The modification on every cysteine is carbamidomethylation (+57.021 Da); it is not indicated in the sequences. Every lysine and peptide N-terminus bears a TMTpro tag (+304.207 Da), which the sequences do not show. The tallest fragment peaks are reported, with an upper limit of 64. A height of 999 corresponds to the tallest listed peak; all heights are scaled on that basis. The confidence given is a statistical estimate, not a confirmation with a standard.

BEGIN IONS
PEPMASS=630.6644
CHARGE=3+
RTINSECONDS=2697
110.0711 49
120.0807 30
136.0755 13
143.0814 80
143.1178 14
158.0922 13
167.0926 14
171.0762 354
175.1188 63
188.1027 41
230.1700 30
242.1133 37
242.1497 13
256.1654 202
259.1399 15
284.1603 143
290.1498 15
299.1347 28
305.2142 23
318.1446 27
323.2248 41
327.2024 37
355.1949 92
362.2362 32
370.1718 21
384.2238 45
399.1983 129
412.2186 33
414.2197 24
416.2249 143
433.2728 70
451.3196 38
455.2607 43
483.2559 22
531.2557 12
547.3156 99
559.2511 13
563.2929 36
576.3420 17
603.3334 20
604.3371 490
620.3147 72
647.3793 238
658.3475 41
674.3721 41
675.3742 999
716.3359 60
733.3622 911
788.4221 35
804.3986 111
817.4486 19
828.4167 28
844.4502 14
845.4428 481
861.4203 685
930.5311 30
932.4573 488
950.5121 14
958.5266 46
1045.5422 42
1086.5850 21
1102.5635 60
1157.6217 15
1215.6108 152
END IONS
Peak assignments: y1 at 175.1188 | y4 at 416.2249 | y5 at 563.2929 | y6 at 620.3147 | y7 at 733.3622 | y8 at 804.3986 | y9 at 861.4203 | y10 at 932.4573 | y11 at 1045.5422 | y12 at 1102.5635 | y13 at 1215.6108 | b1 at 362.2362 | b2 at 433.2728 | b3 at 547.3156 | b4 at 604.3371 | b5 at 675.3742 | b6 at 788.4221 | b7 at 845.4428 | b8 at 958.5266 | b10 at 1086.5850 | b11 at 1157.6217 | y1-NH3 at 158.0922 | y4-NH3 at 399.1983 | y7-NH3 at 716.3359 | b5-NH3 at 658.3475 | b7-NH3 at 828.4167 | a4 at 576.3420 | a5 at 647.3793 | a7 at 817.4486 | a8 at 930.5311 | int. P(+15.99)G-CO at 143.0814 | int. P(+15.99)G at 171.0762 | int. GAP(+15.99) at 242.1133 | int. GIA at 242.1497 | int. P(+15.99)GI at 284.1603 | int. GAP(+15.99)G at 299.1347 | int. P(+15.99)GF at 318.1446 | int. AP(+15.99)GI at 355.1949 | int. P(+15.99)GIAG at 412.2186 | int. P(+15.99)GIAGA at 483.2559 | int. P(+15.99)GFP(+15.99)GA at 559.2511 | immonium F at 120.0807 | cleaved tag at 305.2142
What it could be:
1. GANGAP(+15.99)GIAGAP(+15.99)GFP(+15.99)GAR, probability 75%
Observed mass: 1888.971 Da

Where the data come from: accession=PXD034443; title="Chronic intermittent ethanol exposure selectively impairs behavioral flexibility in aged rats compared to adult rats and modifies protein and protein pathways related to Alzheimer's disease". Organism of origin: Rattus norvegicus. Experimental condition: material: hippocampus; time: young adult (8 weeks old at start); tmt mix: ethanol gavage and water gavage rats; fraction: 24. Digestion: trypsin. Instrument for these spectra: Q Exactive HF.